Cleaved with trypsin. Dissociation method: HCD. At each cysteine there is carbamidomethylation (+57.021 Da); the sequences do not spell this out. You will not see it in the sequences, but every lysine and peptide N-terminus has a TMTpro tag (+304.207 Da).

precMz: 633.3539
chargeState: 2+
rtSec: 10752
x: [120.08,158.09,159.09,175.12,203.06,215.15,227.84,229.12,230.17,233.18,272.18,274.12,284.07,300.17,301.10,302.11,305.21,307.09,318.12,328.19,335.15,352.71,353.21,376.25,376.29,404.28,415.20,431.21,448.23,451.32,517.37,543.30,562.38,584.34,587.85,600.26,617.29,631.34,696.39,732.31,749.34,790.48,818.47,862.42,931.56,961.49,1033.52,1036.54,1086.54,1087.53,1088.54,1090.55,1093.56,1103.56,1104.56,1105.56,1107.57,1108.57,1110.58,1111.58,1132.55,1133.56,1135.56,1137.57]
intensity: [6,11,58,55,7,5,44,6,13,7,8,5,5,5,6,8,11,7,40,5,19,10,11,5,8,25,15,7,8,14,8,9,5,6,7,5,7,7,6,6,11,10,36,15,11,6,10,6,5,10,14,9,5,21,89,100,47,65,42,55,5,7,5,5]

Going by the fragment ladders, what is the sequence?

At charge 2+, a precursor m/z of 633.3539 gives a neutral mass of 1264.693 Da.

y ladder, starting at 19.018 for water plus a proton, read from the C-terminus:
y1 175.12: +156.10 = R
y2 335.15: +160.03 = C(+57.02)
y3 448.23: +113.08 = L/I
y5 749.34: +301.11 = a gap that may be D + W (this step gives no order)
y6 862.42: +113.08 = L/I
Remaining mass between the last y ion and MH+: 403.28 = V with the terminal +304.21

b series, read from the N-terminus, starting from a proton (1.007):
b1 404.28: +403.27 = V with the terminal +304.21
b2 517.37: +113.09 = L/I
b4 818.47: +301.10 = a gap that may be D + W (this step gives no order)
b5 931.56: +113.09 = L/I
From the final b ion to the whole peptide (MH+ minus water): 316.13 = a gap that may be C(+57.02) + R (this step gives no order)

That gives VL<gap 301.10>LCR; these steps do not settle the rest. L is written for L/I.

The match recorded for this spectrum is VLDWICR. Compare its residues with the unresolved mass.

- DW: calculated 301.106, observed 301.10
The whole peptide comes to 1264.692 Da, against 1264.693 measured.

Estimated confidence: 95%
Fragment annotation: 175.12 -> y1 | 335.15 -> y2 | 448.23 -> y3 | 749.34 -> y5 | 862.42 -> y6 | 404.28 -> b1 | 517.37 -> b2 | 818.47 -> b4 | 931.56 -> b5 | 158.09 -> y1-NH3 | 318.12 -> y2-NH3 | 431.21 -> y3-NH3 | 617.29 -> y4-NH3 | 732.31 -> y5-NH3 | 376.29 -> a1 | 790.48 -> a4 | 415.20 -> internal LDW | 159.09 -> W immonium | 305.21 -> intact tag